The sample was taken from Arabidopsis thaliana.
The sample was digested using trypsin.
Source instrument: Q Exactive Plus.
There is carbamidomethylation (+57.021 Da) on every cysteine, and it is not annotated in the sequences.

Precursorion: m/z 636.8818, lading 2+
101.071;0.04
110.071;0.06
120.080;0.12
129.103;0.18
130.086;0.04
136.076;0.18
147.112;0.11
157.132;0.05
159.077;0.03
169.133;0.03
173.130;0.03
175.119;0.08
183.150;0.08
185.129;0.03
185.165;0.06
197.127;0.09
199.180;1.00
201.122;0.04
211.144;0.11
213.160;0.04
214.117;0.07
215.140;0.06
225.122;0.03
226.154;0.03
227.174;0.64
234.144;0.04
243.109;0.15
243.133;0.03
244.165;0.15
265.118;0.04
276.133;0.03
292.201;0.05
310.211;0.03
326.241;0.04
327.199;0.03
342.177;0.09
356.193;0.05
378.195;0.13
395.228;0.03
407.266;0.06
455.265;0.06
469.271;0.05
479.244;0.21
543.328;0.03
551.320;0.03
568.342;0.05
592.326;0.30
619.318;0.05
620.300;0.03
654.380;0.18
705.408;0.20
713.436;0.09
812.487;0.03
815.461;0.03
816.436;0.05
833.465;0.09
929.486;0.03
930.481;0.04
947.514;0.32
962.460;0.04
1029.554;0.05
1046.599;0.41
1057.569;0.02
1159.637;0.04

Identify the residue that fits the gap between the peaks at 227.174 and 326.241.
Gap 99.067: valine (V), residue mass 99.068.

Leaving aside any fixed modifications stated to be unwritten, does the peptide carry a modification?
No modifications to list.

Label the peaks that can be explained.
a2 = 199.180 | b2 = 227.174 | y9 = 947.514 | y6 = 592.326 | y5 = 479.244 | y7 = 705.408 | y1-H2O = 129.103 | internal NQ = 243.109 | y4 = 378.195 | y1 = 147.112 | y8 = 833.465 | internal VNQ = 342.177 | internal LT-H2O = 197.127 | internal VN = 214.117 | internal IV-CO = 185.165 | internal LT = 215.140 | internal NQI = 356.193 | y10-NH3 = 1029.554 | y8-NH3 = 816.436 | b5 = 568.342 | internal NQIL = 469.271 | internal IV = 213.160 | y9-NH3 = 930.481 | y1-NH3 = 130.086 | imm Q = 101.071 | b3 = 326.241 | y2 = 234.144 | internal TG = 159.077 | internal IVN = 327.199 | b5-NH3 = 551.320 | y8-H2O = 815.461

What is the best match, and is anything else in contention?
1. IIVNQILTGSSK (confidence 99%)

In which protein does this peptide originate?
GDSL esterase/lipase LTL1 (LTL1, Q9M8Y5), residues 337 to 348 (other genes whose proteins hold it: 2).

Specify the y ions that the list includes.
y1, y2, y4, y5, y6, y7, y8 and y9.

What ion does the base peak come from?
The ion observed at m/z 199.180 is a2. It represents the first 2 residues (II), charge 1+, minus CO.

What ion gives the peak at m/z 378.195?
Identity of m/z 378.195: y4 - the last 4 residues (GSSK), charge 1+.